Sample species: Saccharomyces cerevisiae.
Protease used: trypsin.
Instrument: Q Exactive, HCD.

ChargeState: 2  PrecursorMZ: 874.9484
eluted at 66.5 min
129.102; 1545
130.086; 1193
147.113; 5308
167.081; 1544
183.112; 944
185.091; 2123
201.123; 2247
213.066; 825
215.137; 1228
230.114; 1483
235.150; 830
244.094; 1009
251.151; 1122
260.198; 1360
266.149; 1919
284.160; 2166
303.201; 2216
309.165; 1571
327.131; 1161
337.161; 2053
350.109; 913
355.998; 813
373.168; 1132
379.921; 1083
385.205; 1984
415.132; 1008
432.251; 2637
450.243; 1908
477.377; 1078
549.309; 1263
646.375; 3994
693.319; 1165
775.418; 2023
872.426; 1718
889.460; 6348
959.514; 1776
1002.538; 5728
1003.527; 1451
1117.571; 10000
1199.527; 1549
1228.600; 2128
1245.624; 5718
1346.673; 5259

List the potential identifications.
LSTTTQDINETIEGVK
ID confidence: 0.99

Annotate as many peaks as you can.
129.102 (y_1-H2O), 130.086 (y_1-NH3), 147.113 (y_1), 183.112 (b_2-H2O), 201.123 (b_2), 215.137 (int(TI)), 230.114 (int(TQ)), 244.094 (int(QD)), 284.160 (b_3-H2O), 303.201 (y_3), 385.205 (b_4-H2O), 646.375 (y_6), 775.418 (y_7), 872.426 (y_8-NH3), 889.460 (y_8), 1002.538 (y_9), 1117.571 (y_10), 1228.600 (y_11-NH3), 1245.624 (y_11), 1346.673 (y_12)

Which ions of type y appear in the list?
y1, y3, y6, y7, y8, y9, y10, y11 and y12.

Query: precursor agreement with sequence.
Expected m/z 874.9493; deviation -1.0 ppm.

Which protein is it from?
RNA polymerase II transcription factor B subunit 3 (TFB3, Q03290), residues 198 to 213.